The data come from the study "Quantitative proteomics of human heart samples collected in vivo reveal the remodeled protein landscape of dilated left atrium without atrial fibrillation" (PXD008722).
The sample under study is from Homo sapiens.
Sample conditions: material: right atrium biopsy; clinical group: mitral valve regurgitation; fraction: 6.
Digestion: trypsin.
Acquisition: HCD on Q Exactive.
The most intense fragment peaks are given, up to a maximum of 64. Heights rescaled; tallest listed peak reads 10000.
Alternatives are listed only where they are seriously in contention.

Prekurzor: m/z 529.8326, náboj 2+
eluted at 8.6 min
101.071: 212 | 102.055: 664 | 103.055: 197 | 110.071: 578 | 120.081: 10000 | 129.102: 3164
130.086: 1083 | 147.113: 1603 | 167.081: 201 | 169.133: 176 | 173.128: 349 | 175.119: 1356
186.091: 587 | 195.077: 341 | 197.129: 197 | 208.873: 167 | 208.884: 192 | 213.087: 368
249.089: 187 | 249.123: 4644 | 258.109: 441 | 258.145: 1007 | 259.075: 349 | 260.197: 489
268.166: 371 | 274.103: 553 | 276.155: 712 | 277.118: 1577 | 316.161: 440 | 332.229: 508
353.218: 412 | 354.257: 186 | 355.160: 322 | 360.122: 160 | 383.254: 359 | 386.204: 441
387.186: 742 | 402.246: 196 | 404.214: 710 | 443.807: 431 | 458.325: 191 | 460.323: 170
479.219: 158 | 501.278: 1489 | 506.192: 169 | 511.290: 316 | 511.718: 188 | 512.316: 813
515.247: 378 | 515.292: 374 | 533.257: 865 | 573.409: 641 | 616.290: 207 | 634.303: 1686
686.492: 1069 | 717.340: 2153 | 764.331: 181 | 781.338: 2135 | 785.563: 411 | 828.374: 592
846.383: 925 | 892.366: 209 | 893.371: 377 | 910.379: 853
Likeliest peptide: GDTVLLKGKK (90%)
Mods: none
Chemical formula: C47H87N13O14
Calculated mass: 1057.6495 Da
Precursor mass error: +1.0 ppm
Explained intensity: 19%
Bonds covered: 7 of 9
Order not shown by the fragments: G1-D2, G8-K9
Interpreted peaks:
- y1, 147.113
- y3, 332.229
- y4, 460.323
- y5, 573.409
- y6, 686.492
- y7, 785.563
- y8++, 443.807
- b3, 274.103
- y1-H2O, 129.102
- y1-NH3, 130.086
- b4-H2O, 355.160
Probable co-eluting peptide: FEM(ox)TEQEK/2 at m/z 529.23, with y2 276.155, b2 277.118, y3 404.214, y4 533.257, y5 634.303, y6 781.338, y7 910.379